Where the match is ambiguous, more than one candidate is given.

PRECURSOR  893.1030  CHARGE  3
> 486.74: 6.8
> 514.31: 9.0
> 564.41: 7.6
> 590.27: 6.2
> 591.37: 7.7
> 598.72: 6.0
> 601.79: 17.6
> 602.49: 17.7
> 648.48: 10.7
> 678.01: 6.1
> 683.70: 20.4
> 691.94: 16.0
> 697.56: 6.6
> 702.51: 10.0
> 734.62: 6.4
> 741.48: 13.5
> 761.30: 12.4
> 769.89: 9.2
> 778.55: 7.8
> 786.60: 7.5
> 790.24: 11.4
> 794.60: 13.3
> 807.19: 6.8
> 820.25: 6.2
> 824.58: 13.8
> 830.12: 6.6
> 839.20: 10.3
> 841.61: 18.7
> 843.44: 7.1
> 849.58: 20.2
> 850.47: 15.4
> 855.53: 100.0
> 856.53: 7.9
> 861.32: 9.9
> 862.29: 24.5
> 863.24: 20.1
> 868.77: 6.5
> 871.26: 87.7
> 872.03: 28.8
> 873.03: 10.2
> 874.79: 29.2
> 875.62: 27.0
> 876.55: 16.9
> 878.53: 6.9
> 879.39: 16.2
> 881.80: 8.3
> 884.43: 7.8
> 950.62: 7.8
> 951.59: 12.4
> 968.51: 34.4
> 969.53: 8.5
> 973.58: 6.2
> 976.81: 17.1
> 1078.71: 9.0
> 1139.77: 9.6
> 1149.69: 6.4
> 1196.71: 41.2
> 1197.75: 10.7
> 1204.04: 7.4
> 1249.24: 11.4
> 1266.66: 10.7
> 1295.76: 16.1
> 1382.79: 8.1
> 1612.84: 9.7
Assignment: [Carbamyl]-HSTSRLVGSPPGYVGYDEGGQLTEK
Probability: 0.35
Runners-up: other, probability 0.65
Ion assignments: y12^2 = 648.48; b13^2 = 691.94; a6 = 697.56; b14^2 = 741.48; b15^2 = 769.89; y15^2 = 807.19; b7 = 824.58; y16^2 = 855.53; b9-H2O = 950.62; b9-NH3 = 951.59; b9 = 968.51; b9+i = 969.53; b18^2 = 973.58; y10 = 1139.77; y11 = 1196.71; y11+i = 1197.75; y24^2 = 1249.24; y12 = 1295.76; b13 = 1382.79; y15 = 1612.84

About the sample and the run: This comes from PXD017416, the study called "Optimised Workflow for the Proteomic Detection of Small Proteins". Biological source: Bacillus subtilis subsp. subtilis str. 168. Recorded for this sample: strain: 168 trp+; material: cells; extract: Lys-C digest; method: LTQ Orbitrap Elite, CID. Acquired with CID fragmentation. Low-resolution MS/MS; allow 0.5 m/z on fragment masses.